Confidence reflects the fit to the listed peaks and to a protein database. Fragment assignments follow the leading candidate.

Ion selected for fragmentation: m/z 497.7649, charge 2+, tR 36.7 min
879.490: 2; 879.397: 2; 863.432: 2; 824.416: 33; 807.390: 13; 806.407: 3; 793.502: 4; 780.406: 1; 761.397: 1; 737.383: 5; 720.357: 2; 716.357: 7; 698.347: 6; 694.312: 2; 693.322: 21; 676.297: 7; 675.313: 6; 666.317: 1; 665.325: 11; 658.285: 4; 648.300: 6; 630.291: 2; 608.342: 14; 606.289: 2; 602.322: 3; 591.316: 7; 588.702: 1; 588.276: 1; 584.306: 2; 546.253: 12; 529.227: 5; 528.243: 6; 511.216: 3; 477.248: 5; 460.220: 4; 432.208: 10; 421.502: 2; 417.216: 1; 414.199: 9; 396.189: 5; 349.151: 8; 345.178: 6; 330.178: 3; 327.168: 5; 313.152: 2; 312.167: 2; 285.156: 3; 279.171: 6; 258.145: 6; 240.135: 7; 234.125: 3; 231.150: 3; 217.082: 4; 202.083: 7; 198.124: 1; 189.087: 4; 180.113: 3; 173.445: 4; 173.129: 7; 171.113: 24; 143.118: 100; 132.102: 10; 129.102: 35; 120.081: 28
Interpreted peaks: y1 +L = 132.10; y2 +F = 279.17; y5 +KSN = 608.34; y6 +E = 737.38; y7 +S = 824.42; b2 +AV = 171.11; b3 +S = 258.15; b7 = 716.36; b8 +F = 863.43; y5-NH3 = 591.32; y6-NH3 = 720.36; y7-H2O = 806.41; y7-NH3 = 807.39; b3-H2O = 240.14; b6-H2O = 584.31; b7-H2O = 698.35; a2 = 143.12; internal SE-CO = 189.09; internal SN = 202.08; internal SE = 217.08; internal KSN-H2O = 312.17; internal SEK-H2O = 327.17; internal KSN = 330.18; internal SEK = 345.18; internal SNF = 349.15; internal SEKS = 432.21; internal KSNF = 477.25; F immonium = 120.08
Shortlist:
#1 AVSEKSNFL	0.99
Modifications: none
Chemical formula: C44H71N11O15
Calculated mass: 993.5131 Da
Explained intensity: 64%
Bonds covered: 5 of 8
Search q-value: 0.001
Protein: Endothelial PAS domain-containing protein 1 (EPAS1, Q99814)
Residues: 381-389
Organism: Homo sapiens
Measured neutral mass: 993.515 Da

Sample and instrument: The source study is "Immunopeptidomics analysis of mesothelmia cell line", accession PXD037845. The analysed material came from Homo sapiens. The samples were not digested with a protease. Note that the instrument was Orbitrap Fusion.